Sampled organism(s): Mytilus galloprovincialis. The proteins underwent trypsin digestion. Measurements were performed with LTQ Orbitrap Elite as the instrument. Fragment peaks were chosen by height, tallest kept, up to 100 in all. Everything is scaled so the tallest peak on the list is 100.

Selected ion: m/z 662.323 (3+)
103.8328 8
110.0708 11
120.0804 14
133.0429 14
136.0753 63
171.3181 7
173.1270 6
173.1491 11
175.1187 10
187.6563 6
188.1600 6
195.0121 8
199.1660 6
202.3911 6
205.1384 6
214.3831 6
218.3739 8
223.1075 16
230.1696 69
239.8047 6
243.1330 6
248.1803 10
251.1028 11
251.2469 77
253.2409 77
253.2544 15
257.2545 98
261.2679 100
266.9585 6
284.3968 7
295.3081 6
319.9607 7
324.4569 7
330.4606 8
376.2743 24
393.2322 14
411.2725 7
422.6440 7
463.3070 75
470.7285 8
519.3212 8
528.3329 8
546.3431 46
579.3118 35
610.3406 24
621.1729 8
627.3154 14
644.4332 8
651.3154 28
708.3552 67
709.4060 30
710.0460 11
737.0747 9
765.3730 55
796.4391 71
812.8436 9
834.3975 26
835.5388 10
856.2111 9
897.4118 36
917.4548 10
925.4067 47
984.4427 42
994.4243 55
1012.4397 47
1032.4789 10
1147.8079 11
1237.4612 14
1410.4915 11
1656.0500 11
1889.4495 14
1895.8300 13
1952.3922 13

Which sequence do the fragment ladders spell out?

Charge 3+ and m/z 662.323 put the neutral mass of the precursor at 1983.947 Da.

The y series goes from the C-terminus, and its starting value is water plus a proton (19.018):
y1 376.2743: +357.2565 = K(+229.16)
y2 463.3070: +87.0327 = S
y3 610.3406: +147.0336 = M(+15.99)
Step from the final y ion to the whole peptide (MH+): 1374.61 = an unresolved gap

Reading from the N-terminal end, the b series starts at a proton (1.007):
b1 393.2322: +392.2249 = Y with the terminal +229.16
b2 579.3118: +186.0796 = W
b3 708.3552: +129.0434 = E
b4 765.3730: +57.0178 = G
b5 925.4067: +160.0337 = C(+57.02)
b6 1012.4397: +87.0330 = S

Across the two ladders, b 1012.4397 to the complement of y 610.3406: 363.18 = an unresolved gap

That gives (tmt)-YWEGC(cam)S[gap 363.18]M(ox)SK(tmt); these steps do not settle the rest.

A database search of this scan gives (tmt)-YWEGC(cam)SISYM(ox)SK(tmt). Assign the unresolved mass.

ISY weighs 363.179, for the gap of 363.18.
The peptide's calculated mass is 1983.948 Da.

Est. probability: 99%
Fragment ions: C(cam) immonium = 133.0429; Y immonium = 136.0753; whole tag = 230.1696; y1 = 376.2743; b1 = 393.2322; y2 = 463.3070; y3-CH4SO = 546.3431; b2 = 579.3118; y3 = 610.3406; b3 = 708.3552; y4-CH4SO = 709.4060; b4 = 765.3730; y5-CH4SO = 796.4391; a5 = 897.4118; b5 = 925.4067; a6 = 984.4427; b6-H2O = 994.4243; b6 = 1012.4397